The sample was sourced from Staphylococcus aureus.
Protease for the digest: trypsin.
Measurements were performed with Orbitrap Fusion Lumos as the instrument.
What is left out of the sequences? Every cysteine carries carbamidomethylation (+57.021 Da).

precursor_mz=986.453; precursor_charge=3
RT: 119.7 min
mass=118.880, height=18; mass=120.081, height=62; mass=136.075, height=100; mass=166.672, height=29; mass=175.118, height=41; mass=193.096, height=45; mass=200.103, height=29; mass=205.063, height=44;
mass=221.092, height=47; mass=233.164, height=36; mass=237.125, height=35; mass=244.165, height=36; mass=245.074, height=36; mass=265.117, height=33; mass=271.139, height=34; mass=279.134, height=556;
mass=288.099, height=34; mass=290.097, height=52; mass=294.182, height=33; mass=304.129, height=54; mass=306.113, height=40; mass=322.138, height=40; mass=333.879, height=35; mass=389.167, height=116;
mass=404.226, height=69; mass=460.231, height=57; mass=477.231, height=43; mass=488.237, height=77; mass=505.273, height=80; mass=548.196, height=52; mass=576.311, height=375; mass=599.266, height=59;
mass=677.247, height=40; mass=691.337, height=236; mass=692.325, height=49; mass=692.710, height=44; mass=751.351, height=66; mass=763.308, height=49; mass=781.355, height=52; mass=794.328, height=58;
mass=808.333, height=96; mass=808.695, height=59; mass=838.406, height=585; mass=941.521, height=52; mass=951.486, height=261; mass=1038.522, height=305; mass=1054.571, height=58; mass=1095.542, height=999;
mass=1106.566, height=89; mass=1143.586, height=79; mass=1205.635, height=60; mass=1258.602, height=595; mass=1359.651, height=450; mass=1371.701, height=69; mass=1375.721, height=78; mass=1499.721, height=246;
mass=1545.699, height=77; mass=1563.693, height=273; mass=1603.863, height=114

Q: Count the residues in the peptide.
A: Peptide length = 27 residues.

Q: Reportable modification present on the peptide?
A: Yes, the peptide is modified: oxidation on M15.

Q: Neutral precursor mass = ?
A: Multiplying (m/z − 1.00728) by 3 gives a neutral mass of 2956.337 Da.

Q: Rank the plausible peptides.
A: GYTEDEIVSSDVVGM[+15.9949]TYGSLFDATQTR (high, 99%)

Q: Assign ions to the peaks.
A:
y1	175.118
y3	404.226
y4	505.273
y5	576.311
y6	691.337
y7	838.406
y8	951.486
y9	1038.522
y10	1095.542
y11	1258.602
y12	1359.651
y14	1563.693
b2	221.092
b3	322.138
b7	808.333
y14-CH4SO	1499.721
y14-H2O	1545.699
b3-H2O	304.129
b5-H2O	548.196
b6-H2O	677.247
a2	193.096
internal GM[+15.9949]	205.063
internal YT-CO	237.125
internal ED	245.074
internal YT	265.117
internal GM[+15.9949]T-H2O	288.099
internal SSD	290.097
internal GM[+15.9949]T	306.113
internal VSSD	389.167
Imm-F	120.081
Imm-Y	136.075

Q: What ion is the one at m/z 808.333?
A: That peak, m/z 808.333, is b7: the first 7 residues (GYTEDEI), charge 1+.

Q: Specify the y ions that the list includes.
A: y1, y3, y4, y5, y6, y7, y8, y9, y10, y11, y12 and y14.

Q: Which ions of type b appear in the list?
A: b2, b3 and b7.

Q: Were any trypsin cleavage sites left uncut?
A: None present.